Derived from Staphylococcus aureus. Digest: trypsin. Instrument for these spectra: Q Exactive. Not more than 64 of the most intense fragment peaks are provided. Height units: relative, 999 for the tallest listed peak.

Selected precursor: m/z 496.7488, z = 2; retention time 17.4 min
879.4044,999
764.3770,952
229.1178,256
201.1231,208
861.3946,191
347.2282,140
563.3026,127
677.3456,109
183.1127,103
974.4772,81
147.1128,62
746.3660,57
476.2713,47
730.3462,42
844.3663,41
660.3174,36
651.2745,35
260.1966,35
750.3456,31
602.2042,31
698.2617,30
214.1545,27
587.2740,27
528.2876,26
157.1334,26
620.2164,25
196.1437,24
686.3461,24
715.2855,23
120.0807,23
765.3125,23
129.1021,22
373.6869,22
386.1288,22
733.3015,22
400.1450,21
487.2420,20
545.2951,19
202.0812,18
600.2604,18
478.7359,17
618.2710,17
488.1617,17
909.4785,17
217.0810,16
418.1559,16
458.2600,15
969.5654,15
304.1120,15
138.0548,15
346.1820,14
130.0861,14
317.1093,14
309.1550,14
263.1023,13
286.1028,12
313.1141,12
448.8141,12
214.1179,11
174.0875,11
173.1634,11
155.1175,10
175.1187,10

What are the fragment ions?
129.1021: y1-H2O | 130.0861: y1-NH3 | 147.1128: y1 | 174.0875: SN-CO internal | 201.1231: a2 | 202.0812: SN internal | 217.0810: SE internal | 229.1178: b2 | 260.1966: y2 | 286.1028: SES-H2O internal | 304.1120: SES internal | 317.1093: DSN internal | 347.2282: y3 | 373.6869: y7-H2O++ | 418.1559: SNSE internal | 458.2600: y4-H2O | 476.2713: y4 | 545.2951: y5-H2O | 563.3026: y5 | 660.3174: y6-NH3 | 677.3456: y6 | 715.2855: b7-H2O | 733.3015: b7 | 746.3660: y7-H2O | 764.3770: y7 | 861.3946: y8-H2O | 879.4044: y8

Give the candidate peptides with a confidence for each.
IDSNSESLK
How sure: 99%
Other contenders: n/a

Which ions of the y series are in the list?
y1, y2, y3, y4, y5, y6, y7 and y8.

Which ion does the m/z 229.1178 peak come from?
At m/z 229.1178 the ion is b2, which denotes the first 2 residues (ID), charge 1+.

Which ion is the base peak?
Peak m/z 879.4044 -> y8: the last 8 residues (DSNSESLK), charge 1+.

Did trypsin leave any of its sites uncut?
Missed cleavages: none.